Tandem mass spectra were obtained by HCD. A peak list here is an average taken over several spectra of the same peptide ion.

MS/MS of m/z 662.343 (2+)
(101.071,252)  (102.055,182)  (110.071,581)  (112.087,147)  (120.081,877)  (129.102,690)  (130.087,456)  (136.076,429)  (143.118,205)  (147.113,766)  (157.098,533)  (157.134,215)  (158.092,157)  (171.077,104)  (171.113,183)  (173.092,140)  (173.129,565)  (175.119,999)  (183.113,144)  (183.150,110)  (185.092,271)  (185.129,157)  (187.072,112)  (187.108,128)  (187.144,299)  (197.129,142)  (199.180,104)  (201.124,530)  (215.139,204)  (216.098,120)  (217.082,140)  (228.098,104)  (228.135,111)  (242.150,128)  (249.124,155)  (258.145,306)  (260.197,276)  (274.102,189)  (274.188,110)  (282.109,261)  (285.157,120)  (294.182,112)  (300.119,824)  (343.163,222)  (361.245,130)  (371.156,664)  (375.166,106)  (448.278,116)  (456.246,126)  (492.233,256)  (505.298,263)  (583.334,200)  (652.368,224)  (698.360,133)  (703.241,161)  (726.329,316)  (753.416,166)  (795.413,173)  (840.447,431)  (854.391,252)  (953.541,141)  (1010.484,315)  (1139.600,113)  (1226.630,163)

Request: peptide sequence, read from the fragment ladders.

With m/z 662.343 and charge 2+, the precursor has a neutral mass of 1322.671 Da.

With water plus a proton (19.018) as the starting point, the y ladder from the C-terminus reads:
y1 147.113: +128.095 = K
y2 260.197: +113.084 = L/I
y3 361.245: +101.048 = T
y4 448.278: +87.033 = S
y5 505.298: +57.020 = G
y6 652.368: +147.070 = F
y7 753.416: +101.048 = T
y8 840.447: +87.031 = S
y9 953.541: +113.094 = L/I
y11 1139.600: +186.059 = tentatively A + D, or E + G, order unknown
y12 1226.630: +87.030 = S
From the last y ion up to MH+: 97.05 = P

b-ion series, N-terminus onward, starting at 1.007 (a proton):
b2 185.092: +184.085 = tentatively P + S, order unknown
b3 300.119: +115.027 = D
b4 371.156: +71.037 = A

The matched peptide reads PSDAISTFGSTLK and has a calculated mass of 1322.672 Da. The steps do not tell L from I, so the letters chosen there are not shown by the ladders.

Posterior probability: 0.99
Fragment ions:
| m/z | ion |
|---|---|
| 147.113 | y1+ |
| 260.197 | y2+ |
| 361.245 | y3+ |
| 448.278 | y4+ |
| 505.298 | y5+ |
| 652.368 | y6+ |
| 753.416 | y7+ |
| 840.447 | y8+ |
| 953.541 | y9+ |
| 1139.600 | y11+ |
| 1226.630 | y12+ |
| 185.092 | b2+ |
| 300.119 | b3+ |
| 371.156 | b4+ |
| 129.102 | y1-H2O+ |
| 130.087 | y1-NH3+ |
| 282.109 | b3-H2O+ |
| 157.098 | a2+ |
| 343.163 | a4+ |
| 274.102 | int. SDA |
| 120.081 | F immonium |